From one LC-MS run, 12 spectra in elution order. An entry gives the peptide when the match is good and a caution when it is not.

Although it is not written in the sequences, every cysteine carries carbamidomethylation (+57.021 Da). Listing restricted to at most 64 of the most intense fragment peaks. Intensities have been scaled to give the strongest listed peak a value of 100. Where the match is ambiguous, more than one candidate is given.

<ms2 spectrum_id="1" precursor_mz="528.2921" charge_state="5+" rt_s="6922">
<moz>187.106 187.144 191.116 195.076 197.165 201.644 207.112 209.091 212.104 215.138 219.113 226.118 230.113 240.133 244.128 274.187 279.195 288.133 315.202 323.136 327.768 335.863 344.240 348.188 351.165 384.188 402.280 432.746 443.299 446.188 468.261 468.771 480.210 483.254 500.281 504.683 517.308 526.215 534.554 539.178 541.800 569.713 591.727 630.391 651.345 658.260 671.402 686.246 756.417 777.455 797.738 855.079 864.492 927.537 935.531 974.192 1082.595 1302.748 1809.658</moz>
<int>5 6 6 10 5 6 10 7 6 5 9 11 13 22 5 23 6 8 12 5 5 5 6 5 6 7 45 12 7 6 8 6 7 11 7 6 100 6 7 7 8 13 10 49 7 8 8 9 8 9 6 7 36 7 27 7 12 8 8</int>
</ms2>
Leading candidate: TQEKEQIKTLNNKFASFIDKVR
Confidence in the match: 0.90
Close rivals: -
Mods: none | Monoisotopic mass: 2636.4286 Da | Measured neutral mass: 2636.424 Da
What each peak is: y2 +VR at 274.187 | y3 +K at 402.280 | y3++ at 201.644 | y4 +D at 517.308 | y5 +I at 630.391 | y6 +F at 777.455 | y7 +S at 864.492 | y7++ at 432.746 | y8 +A at 935.531 | y8++ at 468.261 | y9 +F at 1082.595 | y9++ at 541.800 | b2 +TQ at 230.113 | b4++ +EK at 244.128 | y4-NH3 at 500.281 | b2-H2O at 212.104 | int TL-CO at 187.144 | int FA-CO at 191.116 | int TL at 215.138 | int FA at 219.113 | int SFI at 348.188

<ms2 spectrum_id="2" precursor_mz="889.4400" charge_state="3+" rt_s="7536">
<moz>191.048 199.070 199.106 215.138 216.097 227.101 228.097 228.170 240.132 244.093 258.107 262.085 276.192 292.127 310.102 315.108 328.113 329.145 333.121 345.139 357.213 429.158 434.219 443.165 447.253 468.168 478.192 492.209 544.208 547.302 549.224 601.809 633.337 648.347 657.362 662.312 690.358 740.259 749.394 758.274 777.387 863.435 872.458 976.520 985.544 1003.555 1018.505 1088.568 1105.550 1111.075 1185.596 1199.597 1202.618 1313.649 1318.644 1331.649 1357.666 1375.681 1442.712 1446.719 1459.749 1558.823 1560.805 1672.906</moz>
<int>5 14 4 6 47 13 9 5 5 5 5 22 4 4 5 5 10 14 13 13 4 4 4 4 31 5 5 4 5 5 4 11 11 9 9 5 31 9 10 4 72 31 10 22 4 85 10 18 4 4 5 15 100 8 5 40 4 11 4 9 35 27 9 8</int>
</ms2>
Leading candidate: TNETGYQEAIVKEPEINTTLQMR selected as M+1
Confidence in the match: 0.85
Close rivals: -
Mods: none | Monoisotopic mass: 2664.3065 Da | Measured neutral mass: 2665.298 Da (M+1 peak)
What each peak is: y3 +QMR at 434.219 | y4 +L at 547.302 | y5 +T at 648.347 | y6 +T at 749.394 | y7 +N at 863.435 | y8 +I at 976.520 | y9 +E at 1105.550 | y10 +P at 1202.618 | y10++ at 601.809 | y11 +E at 1331.649 | y12 +K at 1459.749 | y13 +V at 1558.823 | b2 +TN at 216.097 | b3 +E at 345.139 | y10-NH3 at 1185.596 | y11-H2O at 1313.649 | y12-NH3 at 1442.712 | b2-NH3 at 199.070 | b3-NH3 at 328.113 | b4-NH3 at 429.158 | int EP-CO at 199.106 | int TL at 215.138 | int EP at 227.101 | int VK at 228.170 | int NE at 244.093 | int QE at 258.107 | int YQ at 292.127 | int QEA at 329.145 | int VKE at 357.213 | int GYQE at 478.192 | int YQEA at 492.209

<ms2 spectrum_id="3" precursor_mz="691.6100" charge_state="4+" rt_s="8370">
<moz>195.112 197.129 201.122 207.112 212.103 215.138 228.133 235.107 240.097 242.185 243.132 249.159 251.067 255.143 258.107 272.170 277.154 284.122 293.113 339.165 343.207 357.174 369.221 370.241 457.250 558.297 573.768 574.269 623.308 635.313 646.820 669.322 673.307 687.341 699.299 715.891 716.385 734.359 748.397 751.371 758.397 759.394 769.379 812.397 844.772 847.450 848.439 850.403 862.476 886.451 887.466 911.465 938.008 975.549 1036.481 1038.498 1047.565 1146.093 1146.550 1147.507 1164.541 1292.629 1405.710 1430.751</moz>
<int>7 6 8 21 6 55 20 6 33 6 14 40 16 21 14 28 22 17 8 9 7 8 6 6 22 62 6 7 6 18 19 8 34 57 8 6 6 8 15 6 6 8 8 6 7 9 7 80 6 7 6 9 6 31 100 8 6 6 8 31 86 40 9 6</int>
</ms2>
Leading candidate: TLEQSNSKLEVQIKQWYETNAPR selected as M+1
Confidence in the match: 0.90
Close rivals: -
Mods: none | Monoisotopic mass: 2761.4035 Da | Measured neutral mass: 2762.411 Da (M+1 peak)
What each peak is: y2 +PR at 272.170 | y3 +A at 343.207 | y4 +N at 457.250 | y5 +T at 558.297 | y6 +E at 687.341 | y7 +Y at 850.403 | y8 +W at 1036.481 | y9 +Q at 1164.541 | y10 +K at 1292.629 | y10++ at 646.820 | y11 +I at 1405.710 | y19++ at 1146.093 | b2 +TL at 215.138 | b6 at 673.307 | y2-NH3 at 255.143 | y6-H2O at 669.322 | y9-NH3 at 1147.507 | y9-H2O++ at 573.768 | b2-H2O at 197.129 | int VQ at 228.133 | int EQ-H2O at 240.097 | int KL at 242.185 | int LE at 243.132 | int EQ at 258.107 | int YE at 293.113 | int EVQ-H2O at 339.165 | int EVQ at 357.174 | int QIK at 370.241 | y9-H2O++ isotope at 574.269

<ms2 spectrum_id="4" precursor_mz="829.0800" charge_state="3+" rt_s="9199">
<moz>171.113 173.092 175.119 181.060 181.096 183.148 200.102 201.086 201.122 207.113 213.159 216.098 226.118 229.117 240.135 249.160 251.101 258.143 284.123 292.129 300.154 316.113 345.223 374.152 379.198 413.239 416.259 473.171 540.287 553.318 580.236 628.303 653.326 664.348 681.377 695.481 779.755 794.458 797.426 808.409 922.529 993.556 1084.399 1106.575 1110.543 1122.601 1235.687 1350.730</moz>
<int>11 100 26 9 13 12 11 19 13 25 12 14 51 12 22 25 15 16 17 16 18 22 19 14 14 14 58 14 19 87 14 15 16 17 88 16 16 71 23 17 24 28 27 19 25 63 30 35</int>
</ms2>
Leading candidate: TAEDYQALN[Deamidated]KDIEAQLQHAGLR
Confidence in the match: 0.80
Close rivals: TAEDYQ[Deamidated]ALNKDIEAQLQHAGLR (prob. 0.15)
These differ only in where the modification sits.
Measured neutral mass: 2484.218 Da
What each peak is under the best match: y1 +R at 175.119 | y3 +GL at 345.223 | y4 +A at 416.259 | y5 +H at 553.318 | y6 +Q at 681.377 | y7 +L at 794.458 | y8 +Q at 922.529 | y9 +A at 993.556 | y10 +E at 1122.601 | y11 +I at 1235.687 | y12 +D at 1350.730 | y14++ +N[Deamidated]K at 797.426 | b2 +TA at 173.092 | y6-NH3 at 664.348 | b3-H2O at 284.123 | int GL at 171.113 | int QA at 200.102 | int AE at 201.086 | int LN[Deamidated]-CO at 201.122 | int LN[Deamidated] at 229.117 | int YQ at 292.129 | int ALN[Deamidated] at 300.154 | int AED at 316.113

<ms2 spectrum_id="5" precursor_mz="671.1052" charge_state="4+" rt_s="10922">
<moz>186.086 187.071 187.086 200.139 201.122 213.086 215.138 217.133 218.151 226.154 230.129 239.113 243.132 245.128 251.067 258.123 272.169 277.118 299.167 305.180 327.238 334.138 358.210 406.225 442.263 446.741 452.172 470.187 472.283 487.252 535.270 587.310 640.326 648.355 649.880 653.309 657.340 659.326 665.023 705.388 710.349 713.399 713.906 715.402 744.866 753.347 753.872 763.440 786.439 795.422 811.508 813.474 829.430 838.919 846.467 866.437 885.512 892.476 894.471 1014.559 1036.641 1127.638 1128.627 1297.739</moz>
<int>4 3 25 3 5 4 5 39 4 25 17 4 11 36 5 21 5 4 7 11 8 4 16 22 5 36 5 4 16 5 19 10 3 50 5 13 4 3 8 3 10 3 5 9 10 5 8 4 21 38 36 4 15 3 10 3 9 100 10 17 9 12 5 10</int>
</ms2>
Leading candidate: KVVDNTTAKEFADSLGIPFLETSAK
Confidence in the match: 0.90
Close rivals: -
Mods: none | Monoisotopic mass: 2680.3960 Da | Measured neutral mass: 2680.392 Da
What each peak is: y2 +AK at 218.151 | y3 +S at 305.180 | y4 +T at 406.225 | y5 +E at 535.270 | y6 +L at 648.355 | y7 +F at 795.422 | y8 +P at 892.476 | y8++ at 446.741 | b3 +KVV at 327.238 | b4 +D at 442.263 | b8 at 829.430 | b13++ at 710.349 | b14++ +S at 753.872 | b16++ +LG at 838.919 | y2-H2O at 200.139 | y2-NH3 at 201.122 | b6-NH3 at 640.326 | b14-H2O++ at 744.866 | parent+++ at 894.471 | int AD at 187.071 | int LE-CO at 215.138 | int PF-CO at 217.133 | int LE at 243.132 | int PF at 245.128 | int EF at 277.118 | int FAD at 334.138 | int IPF at 358.210 | int PFLE at 487.252

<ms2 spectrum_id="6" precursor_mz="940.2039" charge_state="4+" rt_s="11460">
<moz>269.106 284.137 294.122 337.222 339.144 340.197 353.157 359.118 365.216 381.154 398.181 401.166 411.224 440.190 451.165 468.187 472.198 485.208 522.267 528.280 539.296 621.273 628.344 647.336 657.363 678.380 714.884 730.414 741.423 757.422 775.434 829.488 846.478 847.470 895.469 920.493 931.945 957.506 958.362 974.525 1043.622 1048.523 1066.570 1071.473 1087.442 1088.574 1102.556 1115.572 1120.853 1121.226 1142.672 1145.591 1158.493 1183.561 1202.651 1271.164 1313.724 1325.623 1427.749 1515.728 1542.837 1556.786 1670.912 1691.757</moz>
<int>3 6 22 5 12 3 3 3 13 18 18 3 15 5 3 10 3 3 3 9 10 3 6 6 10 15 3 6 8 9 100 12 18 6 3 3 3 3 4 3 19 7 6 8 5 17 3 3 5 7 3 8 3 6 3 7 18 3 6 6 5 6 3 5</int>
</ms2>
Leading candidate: NPWSMDENLMHISYEAGILENPKNQAPPGLYTK
Confidence in the match: 0.90
Close rivals: -
Mods: none | Monoisotopic mass: 3756.7916 Da | Measured neutral mass: 3756.786 Da
What each peak is: y3 +YTK at 411.224 | y6 +PGL at 678.380 | y7 +P at 775.434 | y8 +A at 846.478 | y9 +Q at 974.525 | y10 +N at 1088.574 | y12 +PK at 1313.724 | y12++ at 657.363 | y13 +N at 1427.749 | y14 +E at 1556.786 | y17++ +GIL at 920.493 | y21++ at 1145.591 | b3 +NPW at 398.181 | b4 +S at 485.208 | b9 at 1087.442 | y7-H2O at 757.422 | y9-NH3 at 957.506 | b3-NH3 at 381.154 | b4-NH3 at 468.187 | int MH at 269.106 | int PW at 284.137 | int NPK at 340.197 | int DEN at 359.118 | int PPGL at 365.216 | int PPGLY at 528.280 | int PKNQA at 539.296

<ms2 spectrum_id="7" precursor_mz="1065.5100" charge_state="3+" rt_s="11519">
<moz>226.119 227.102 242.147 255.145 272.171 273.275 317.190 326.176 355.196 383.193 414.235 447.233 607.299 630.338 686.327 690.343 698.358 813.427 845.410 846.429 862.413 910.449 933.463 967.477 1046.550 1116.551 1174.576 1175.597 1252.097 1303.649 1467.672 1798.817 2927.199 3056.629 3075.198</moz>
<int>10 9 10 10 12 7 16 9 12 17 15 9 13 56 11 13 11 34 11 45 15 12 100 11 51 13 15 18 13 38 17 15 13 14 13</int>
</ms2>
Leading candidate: AKVDEFPLGGHM[Oxidation]VSDEYEQLSSEALEAAR
Confidence in the match: 0.90
Close rivals: -
Mods: oxidation on M12 | Monoisotopic mass: 3193.4874 Da | Measured neutral mass: 3193.508 Da
What each peak is: y3 +AAR at 317.190 | y8 at 846.429 | y9 +S at 933.463 | y10 +L at 1046.550 | y12 +EQ at 1303.649 | b4 at 414.235 | b6 +EF at 690.343 | int QL at 242.147

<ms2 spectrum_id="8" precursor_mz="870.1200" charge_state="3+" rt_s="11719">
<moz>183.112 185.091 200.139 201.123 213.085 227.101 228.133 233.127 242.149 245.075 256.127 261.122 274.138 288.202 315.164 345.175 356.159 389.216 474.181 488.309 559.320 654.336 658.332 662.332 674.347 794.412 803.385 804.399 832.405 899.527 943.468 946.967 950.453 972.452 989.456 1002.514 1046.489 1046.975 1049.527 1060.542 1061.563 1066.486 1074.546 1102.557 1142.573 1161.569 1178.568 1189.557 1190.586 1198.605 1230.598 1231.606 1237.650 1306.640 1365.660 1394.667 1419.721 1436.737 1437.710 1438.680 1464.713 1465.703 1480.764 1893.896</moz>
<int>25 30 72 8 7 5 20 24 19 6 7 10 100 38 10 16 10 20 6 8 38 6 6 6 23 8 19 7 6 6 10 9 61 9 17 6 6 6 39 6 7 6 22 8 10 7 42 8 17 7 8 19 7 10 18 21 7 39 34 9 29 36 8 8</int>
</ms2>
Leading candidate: NLPYKVTQDELKEVFEDAAEIR selected as M+1
Confidence in the match: 0.90
Close rivals: -
Mods: none | Monoisotopic mass: 2606.3228 Da | Measured neutral mass: 2607.338 Da (M+1 peak)
What each peak is: y2 +IR at 288.202 | y5 +AAE at 559.320 | y6 +D at 674.347 | y7 +E at 803.385 | y8 +F at 950.453 | y9 +V at 1049.527 | y10 +E at 1178.568 | y11 +K at 1306.640 | y12 +L at 1419.721 | y14++ +DE at 832.405 | y16++ +TQ at 946.967 | y20++ at 1190.586 | b2 +NL at 228.133 | b18++ at 1060.542 | a2 at 200.139 | int PYK at 389.216 | int TQDE at 474.181

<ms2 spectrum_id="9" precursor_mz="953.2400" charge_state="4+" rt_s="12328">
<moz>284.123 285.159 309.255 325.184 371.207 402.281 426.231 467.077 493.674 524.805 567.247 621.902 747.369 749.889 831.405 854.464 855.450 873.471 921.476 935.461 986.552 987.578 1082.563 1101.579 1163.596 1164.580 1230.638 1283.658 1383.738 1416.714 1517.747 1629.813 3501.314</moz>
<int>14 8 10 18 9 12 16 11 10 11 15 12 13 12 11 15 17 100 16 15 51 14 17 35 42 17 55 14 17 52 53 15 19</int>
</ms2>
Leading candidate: WALSQSN[Deamidated]PSALRETVVEVPQVTWEDIGGLEDVKR
Confidence in the match: 0.40
Close rivals: WALSQ[Deamidated]SNPSALRETVVEVPQVTWEDIGGLEDVKR (prob. 0.25); WALSQSNPSALRETVVEVPQVTWEDIGGLEDVKR selected as M+1 (prob. 0.25)
Measured neutral mass: 3808.931 Da
What each peak is under the best match: y3 +VKR at 402.281 | y8 at 873.471 | y9 +I at 986.552 | y10 +D at 1101.579 | y11 +E at 1230.638 | y12 +W at 1416.714 | y13 +T at 1517.747 | y16++ +PQV at 921.476 | b3 +WAL at 371.207 | b17++ at 935.461 | y8-H2O at 855.450 | int VPQ at 325.184 | int PQVT at 426.231

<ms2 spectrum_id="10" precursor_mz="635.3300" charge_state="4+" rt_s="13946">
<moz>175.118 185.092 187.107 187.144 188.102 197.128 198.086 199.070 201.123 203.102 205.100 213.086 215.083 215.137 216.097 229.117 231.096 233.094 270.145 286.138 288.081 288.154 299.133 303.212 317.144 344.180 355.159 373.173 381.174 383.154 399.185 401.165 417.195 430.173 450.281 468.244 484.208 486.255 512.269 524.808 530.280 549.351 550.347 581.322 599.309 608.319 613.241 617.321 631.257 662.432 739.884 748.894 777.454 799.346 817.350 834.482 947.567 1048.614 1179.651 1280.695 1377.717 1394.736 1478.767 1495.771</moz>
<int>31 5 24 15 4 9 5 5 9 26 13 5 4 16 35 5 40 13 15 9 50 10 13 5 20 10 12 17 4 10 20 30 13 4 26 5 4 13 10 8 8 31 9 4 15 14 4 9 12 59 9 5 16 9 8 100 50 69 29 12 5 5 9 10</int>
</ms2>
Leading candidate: SVTELN[Deamidated]GDIITNTMTLGDIVFKR
Confidence in the match: 0.98
Close rivals: -
Mods: deamidation on N6 | Monoisotopic mass: 2537.3047 Da | Measured neutral mass: 2537.291 Da
What each peak is: y1 +R at 175.118 | y2 +K at 303.212 | y3 +F at 450.281 | y4 +V at 549.351 | y5 +I at 662.432 | y6 +D at 777.454 | y7 +G at 834.482 | y8 +L at 947.567 | y9 +T at 1048.614 | y9++ at 524.808 | y10 +M at 1179.651 | y11 +T at 1280.695 | y12 +N at 1394.736 | y13 +T at 1495.771 | b2 +SV at 187.107 | b3 +T at 288.154 | b4 +E at 417.195 | b5 +L at 530.280 | b8 +N[Deamidated]GD at 817.350 | y10-H2O++ at 581.322 | y12-NH3 at 1377.717 | y13-NH3 at 1478.767 | y13-NH3++ at 739.884 | b3-H2O at 270.145 | b4-H2O at 399.185 | b5-H2O at 512.269 | b8-H2O at 799.346 | int IT-CO at 187.144 | int TN-CO at 188.102 | int IT-H2O at 197.128 | int TN-H2O at 198.086 | int VT at 201.123 | int TE-CO at 203.102 | int TM-CO at 205.100 | int TE-H2O at 213.086 | int TM-H2O at 215.083 | int IT at 215.137 | int TN at 216.097 | int LN[Deamidated] at 229.117 | int TE at 231.096 | int TM at 233.094 | int LN[Deamidated]G at 286.138 | int N[Deamidated]GD at 288.081 | int TNT-H2O at 299.133 | int TNT at 317.144 | int TEL at 344.180 | int LN[Deamidated]GD at 401.165

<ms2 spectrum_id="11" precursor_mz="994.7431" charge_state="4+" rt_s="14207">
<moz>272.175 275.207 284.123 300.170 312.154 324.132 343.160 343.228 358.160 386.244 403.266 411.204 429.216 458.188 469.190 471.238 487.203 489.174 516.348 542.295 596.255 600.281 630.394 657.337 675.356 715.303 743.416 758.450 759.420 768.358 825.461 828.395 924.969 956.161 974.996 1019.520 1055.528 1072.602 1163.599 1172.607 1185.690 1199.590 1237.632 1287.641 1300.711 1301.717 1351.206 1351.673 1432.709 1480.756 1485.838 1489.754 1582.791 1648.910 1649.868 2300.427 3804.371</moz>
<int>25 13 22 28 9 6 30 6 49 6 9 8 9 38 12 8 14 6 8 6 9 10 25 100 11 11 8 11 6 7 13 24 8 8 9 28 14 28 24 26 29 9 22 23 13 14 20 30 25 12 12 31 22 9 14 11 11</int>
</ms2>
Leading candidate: NVEDIELWLYEVEGHLASDDYGKDLTNVQNLQKK
Confidence in the match: 0.90
Close rivals: -
Mods: none | Monoisotopic mass: 3974.9538 Da | Measured neutral mass: 3974.943 Da
What each peak is: y2 +KK at 275.207 | y3 +Q at 403.266 | y4 +L at 516.348 | y5 +N at 630.394 | y6 +Q at 758.450 | y9 +TNV at 1072.602 | y10 +L at 1185.690 | y11 +D at 1300.711 | y13 +GK at 1485.838 | y13++ at 743.416 | y14 +Y at 1648.910 | y21++ at 1172.607 | y25++ at 1432.709 | b3 +NVE at 343.160 | b4 +D at 458.188 | y3-NH3 at 386.244 | y17-NH3++ at 974.996 | y21-H2O++ at 1163.599 | y26-NH3++ at 1480.756 | int EGH at 324.132 | int EDI at 358.160 | int ELW-H2O at 411.204 | int ELW at 429.216 | int EDIE at 487.203 | int IELW at 542.295 | y11 isotope at 1301.717

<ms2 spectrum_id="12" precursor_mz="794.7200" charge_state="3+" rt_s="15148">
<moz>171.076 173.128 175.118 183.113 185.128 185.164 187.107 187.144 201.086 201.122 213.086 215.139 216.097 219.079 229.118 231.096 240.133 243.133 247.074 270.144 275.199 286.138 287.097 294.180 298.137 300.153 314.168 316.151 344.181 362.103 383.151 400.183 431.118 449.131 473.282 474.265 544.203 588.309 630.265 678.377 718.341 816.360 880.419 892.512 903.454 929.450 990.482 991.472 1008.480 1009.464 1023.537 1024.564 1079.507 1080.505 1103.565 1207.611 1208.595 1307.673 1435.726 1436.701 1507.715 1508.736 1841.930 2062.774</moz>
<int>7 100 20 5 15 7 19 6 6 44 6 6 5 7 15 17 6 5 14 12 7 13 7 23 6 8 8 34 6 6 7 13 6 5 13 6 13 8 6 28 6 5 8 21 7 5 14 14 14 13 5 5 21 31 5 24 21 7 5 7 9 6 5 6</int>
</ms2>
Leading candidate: SLDMDSIIAEVKAQ[Deamidated]YEDIANR
Confidence in the match: 0.95
Close rivals: -
Mods: deamidation on Q14 | Monoisotopic mass: 2381.1421 Da | Measured neutral mass: 2381.138 Da
What each peak is: y1 +R at 175.118 | y4 +IAN at 473.282 | y5 +D at 588.309 | y7 +YE at 880.419 | y8 +Q[Deamidated] at 1009.464 | y9 +A at 1080.505 | y10 +K at 1208.595 | y11 +V at 1307.673 | y12 +E at 1436.701 | y13 +A at 1507.715 | b2 +SL at 201.122 | b3 +D at 316.151 | b2-H2O at 183.113 | b3-H2O at 298.137 | b5-H2O at 544.203 | a2 at 173.128 | int IA at 185.128 | int AE at 201.086 | int DM-CO at 219.079 | int LD at 229.118 | int DM at 247.074 | int AEV at 300.153 | int DMD at 362.103 | int DMDS at 449.131

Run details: Source organism: Homo sapiens. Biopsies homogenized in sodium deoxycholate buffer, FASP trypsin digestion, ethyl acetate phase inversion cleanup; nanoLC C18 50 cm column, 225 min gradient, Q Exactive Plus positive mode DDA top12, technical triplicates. Experimental condition: material: colon mucosa biopsy (sigmoid); clinical group: ulcerative colitis (non-inflamed tissue); method: nanoLC C18, Q Exactive Plus, positive DDA, label-free. Enzyme: trypsin. Which fragmentation method? HCD.